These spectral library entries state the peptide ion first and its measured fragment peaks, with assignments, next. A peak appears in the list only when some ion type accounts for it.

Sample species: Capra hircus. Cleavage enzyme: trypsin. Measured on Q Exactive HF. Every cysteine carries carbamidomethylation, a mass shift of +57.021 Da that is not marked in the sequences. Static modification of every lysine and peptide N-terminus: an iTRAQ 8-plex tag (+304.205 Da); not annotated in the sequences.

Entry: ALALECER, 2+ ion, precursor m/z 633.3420
```
- 102.06[13] immonium E
- 112.09[13] immonium R-17
- 133.04[15] immonium C(cam)
- 157.13[10] int. LA-28
- 158.09[20] y1-17
- 175.12[86] y1
- 185.13[24] int. LA
- 262.08[10] int. EC-28
- 272.07[10] int. EC-18
- 287.13[10] y2-17
- 290.08[24] int. EC
- 304.16[15] y2
- 348.25[12] a1
- 376.25[100] b1
- 447.17[34] y3-17
- 461.34[11] a2
- 464.19[45] y3
- 489.33[36] b2
- 560.37[53] b3
- 576.21[9] y4-17
- 593.23[19] y4
- 673.45[15] b4
- 689.29[6] y5-17
- 706.32[30] y5
- 777.36[60] y6
- 802.49[16] b5
- 890.44[73] y7
```
ID confidence: very high, 99%